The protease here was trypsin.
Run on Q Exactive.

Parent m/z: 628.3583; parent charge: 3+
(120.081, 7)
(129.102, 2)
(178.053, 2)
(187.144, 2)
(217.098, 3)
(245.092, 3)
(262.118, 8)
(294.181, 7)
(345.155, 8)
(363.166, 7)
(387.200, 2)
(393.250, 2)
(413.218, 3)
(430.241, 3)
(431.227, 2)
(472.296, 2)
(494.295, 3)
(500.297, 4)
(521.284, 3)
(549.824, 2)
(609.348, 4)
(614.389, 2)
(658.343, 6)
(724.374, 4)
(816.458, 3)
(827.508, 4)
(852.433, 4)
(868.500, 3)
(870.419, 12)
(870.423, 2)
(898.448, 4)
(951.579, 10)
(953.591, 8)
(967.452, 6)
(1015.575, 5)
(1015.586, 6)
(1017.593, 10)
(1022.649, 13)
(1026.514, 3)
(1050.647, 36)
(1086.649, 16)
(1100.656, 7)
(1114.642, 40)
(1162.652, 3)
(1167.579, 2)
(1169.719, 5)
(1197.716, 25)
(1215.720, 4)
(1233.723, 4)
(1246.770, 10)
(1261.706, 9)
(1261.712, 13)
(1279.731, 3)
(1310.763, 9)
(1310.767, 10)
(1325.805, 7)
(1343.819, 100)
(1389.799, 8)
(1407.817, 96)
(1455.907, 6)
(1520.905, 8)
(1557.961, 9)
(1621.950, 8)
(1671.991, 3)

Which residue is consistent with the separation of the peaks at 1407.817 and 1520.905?
They sit 113.088 apart, and that matches leucine or isoleucine (L/I) (residue mass 113.084).

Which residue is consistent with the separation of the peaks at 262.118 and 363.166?
A difference of 101.048 is observed; it matches threonine (T), residue mass 101.048.

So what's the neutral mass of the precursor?
1882.053 Da, i.e. (m/z − 1.00728) × 3.

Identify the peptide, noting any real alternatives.
  FNTIPPLRKYM[Oxidation]LVFK, 0.98

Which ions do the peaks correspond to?
1343.819 [y11-CH4SO], 1407.817 [y11], 1246.770 [y10-CH4SO], 1310.767 [y10], 1557.961 [y13-CH4SO], 345.155 [b3-H2O], 1621.950 [y13], 262.118 [b2], 1520.905 [y12], 294.181 [y2], 363.166 [b3], 120.081 [F immonium], 1671.991 [y14-CH4SO], 245.092 [b2-NH3], 868.500 [y14²⁺], 393.250 [y3], 129.102 [y1-H2O]

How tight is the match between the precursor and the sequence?
Expected m/z 628.3586; deviation -0.4 ppm.

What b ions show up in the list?
b2 and b3.

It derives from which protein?
Exostosin-1 (EXT1, Q16394), residues 253 to 267.

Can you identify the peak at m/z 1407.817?
The peak at m/z 1407.817 is assigned to y11, which represents the last 11 residues (PPLRKYMLVFK), charge 1+.